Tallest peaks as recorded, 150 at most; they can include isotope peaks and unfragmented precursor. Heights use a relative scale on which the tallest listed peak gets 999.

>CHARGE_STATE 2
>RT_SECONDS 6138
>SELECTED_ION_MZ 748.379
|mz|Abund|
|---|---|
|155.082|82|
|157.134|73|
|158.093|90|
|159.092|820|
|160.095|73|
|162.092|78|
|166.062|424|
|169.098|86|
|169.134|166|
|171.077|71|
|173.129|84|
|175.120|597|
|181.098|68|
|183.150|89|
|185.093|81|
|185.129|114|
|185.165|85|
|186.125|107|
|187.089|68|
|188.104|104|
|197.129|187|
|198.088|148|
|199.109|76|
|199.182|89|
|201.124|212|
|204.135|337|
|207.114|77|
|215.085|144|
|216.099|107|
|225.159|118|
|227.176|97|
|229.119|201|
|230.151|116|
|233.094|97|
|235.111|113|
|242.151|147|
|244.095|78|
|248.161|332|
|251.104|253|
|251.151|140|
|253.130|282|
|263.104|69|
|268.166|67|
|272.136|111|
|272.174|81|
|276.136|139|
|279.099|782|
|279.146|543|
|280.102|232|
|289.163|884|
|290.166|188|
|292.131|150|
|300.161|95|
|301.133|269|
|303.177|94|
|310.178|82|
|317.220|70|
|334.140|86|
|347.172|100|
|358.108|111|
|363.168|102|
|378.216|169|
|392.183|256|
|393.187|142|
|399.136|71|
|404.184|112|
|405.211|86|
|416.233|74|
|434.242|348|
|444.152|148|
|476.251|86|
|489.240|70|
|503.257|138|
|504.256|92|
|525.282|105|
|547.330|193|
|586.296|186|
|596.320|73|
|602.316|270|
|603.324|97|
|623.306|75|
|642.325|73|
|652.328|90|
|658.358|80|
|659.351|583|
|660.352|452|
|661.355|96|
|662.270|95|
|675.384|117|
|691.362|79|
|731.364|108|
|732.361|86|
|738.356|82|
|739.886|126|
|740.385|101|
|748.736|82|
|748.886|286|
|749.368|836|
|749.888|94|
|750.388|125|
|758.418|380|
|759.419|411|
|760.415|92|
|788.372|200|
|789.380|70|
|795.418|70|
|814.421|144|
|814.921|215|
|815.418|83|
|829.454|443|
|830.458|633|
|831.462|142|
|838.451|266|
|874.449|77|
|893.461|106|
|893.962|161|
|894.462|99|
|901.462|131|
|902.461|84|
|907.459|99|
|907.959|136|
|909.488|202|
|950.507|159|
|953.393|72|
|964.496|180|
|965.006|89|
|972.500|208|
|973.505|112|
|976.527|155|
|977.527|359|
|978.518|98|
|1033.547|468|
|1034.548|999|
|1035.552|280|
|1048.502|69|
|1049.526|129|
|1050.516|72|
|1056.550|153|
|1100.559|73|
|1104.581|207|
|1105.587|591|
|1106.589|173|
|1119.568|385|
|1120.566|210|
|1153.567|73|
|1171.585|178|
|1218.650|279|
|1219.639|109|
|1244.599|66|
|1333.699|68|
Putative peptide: YDLAGFAVGVVDNR 99%
Elemental formula: C67H102N18O21
Theoretical neutral mass: 1494.7467 Da
Intensity explained: 26%
Bond coverage: 10 of 13
From protein: Trifunctional purine biosynthetic protein adenosine-3 (A0A8R1WJ54)
Residues: 585-598
Measured neutral mass: 1494.743 Da
Marked peaks:
m/z 289.163: y2+
m/z 279.099: b2+
m/z 175.120: y1+
m/z 659.351: y6+
m/z 1033.547: y10+
m/z 660.352: y6+ iso1
m/z 829.454: y8+
m/z 758.418: y7+
m/z 392.183: b3+
m/z 251.104: a2+
m/z 280.102: b2+ iso1
m/z 1104.581: y11+
m/z 290.166: y2+ iso1
m/z 976.527: y9+
m/z 242.151: int(LAG)
m/z 393.187: b3+ iso1
m/z 276.136: int(AGF)
m/z 503.257: y4+
m/z 272.136: y2-NH3+
m/z 347.172: int(AGFA)
m/z 661.355: y6+ iso2
m/z 504.256: y4+ iso1
m/z 158.093: y1-NH3+
m/z 738.356: b7+
m/z 642.325: y6-NH3+

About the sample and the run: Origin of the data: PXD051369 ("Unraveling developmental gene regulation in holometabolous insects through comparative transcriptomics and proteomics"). The origin of the sample is Bombyx mori. The proteins were cleaved with trypsin. Instrument = Orbitrap Exploris 480; fragmentation = HCD.